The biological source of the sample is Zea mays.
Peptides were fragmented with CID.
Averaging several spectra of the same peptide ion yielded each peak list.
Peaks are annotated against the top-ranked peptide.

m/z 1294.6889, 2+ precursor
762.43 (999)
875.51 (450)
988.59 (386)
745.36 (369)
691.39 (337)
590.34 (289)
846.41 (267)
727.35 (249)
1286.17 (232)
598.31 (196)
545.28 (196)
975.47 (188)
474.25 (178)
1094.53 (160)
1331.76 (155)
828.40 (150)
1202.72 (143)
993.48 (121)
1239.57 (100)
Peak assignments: 590.34: y6+; 691.39: y7+ +T; 762.43: y8+ +A; 875.51: y9+ +I; 988.59: y10+ +L; 1202.72: y12+ +TL; 1331.76: y13+ +E; 474.25: b5+; 545.28: b6+ +A; 745.36: b8+ +AE; 846.41: b9+ +T; 993.48: b10+ +F; 1094.53: b11+ +T; 598.31: b7-H2O+; 727.35: b8-H2O+; 828.40: b9-H2O+; 975.47: b10-H2O+; 1239.57: b12-H2O+; 1286.17: precursor-NH3++
Proposed sequence: TLTSAAAETFTYETLLIATGSSVIK
Assignment confidence: 0.99
Modified residues: none
Formula: C116H190N26O40
Bonds covered: 13 of 24